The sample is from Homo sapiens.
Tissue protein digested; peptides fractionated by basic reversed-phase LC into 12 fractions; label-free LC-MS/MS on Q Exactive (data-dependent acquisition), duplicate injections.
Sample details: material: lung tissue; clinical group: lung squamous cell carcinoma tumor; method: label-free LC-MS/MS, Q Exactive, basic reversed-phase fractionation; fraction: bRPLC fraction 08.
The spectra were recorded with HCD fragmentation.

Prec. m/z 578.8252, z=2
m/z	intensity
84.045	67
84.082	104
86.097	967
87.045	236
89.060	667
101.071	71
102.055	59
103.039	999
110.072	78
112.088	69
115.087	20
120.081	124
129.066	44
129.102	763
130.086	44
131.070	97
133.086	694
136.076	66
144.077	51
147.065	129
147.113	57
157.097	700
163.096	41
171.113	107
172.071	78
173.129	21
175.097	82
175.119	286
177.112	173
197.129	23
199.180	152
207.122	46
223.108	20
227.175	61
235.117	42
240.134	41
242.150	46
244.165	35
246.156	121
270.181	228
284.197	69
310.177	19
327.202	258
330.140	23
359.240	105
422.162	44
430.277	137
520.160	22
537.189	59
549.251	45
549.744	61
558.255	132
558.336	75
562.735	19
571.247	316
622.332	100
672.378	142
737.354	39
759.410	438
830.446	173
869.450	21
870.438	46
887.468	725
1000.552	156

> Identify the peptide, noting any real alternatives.
(+43.01)-LLGASNQALAR (very high, 99%)

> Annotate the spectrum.
84.045 → Q-NH3 immonium
86.097 → L/I immonium
101.071 → Q immonium
112.088 → R-NH3 immonium
129.066 → int(GA)
129.102 → a(1)
157.097 → b(1)
171.113 → int(LG)
175.119 → y(1)
242.150 → int(LGA)
246.156 → y(2)
270.181 → b(2)
327.202 → b(3)
330.140 → int(SNQ)
359.240 → y(3)
430.277 → y(4)
558.336 → y(5)
672.378 → y(6)
759.410 → y(7)
830.446 → y(8)
869.450 → y(9)-H2O
870.438 → y(9)-NH3
887.468 → y(9)
1000.552 → y(10)

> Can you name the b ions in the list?
b1, b2 and b3.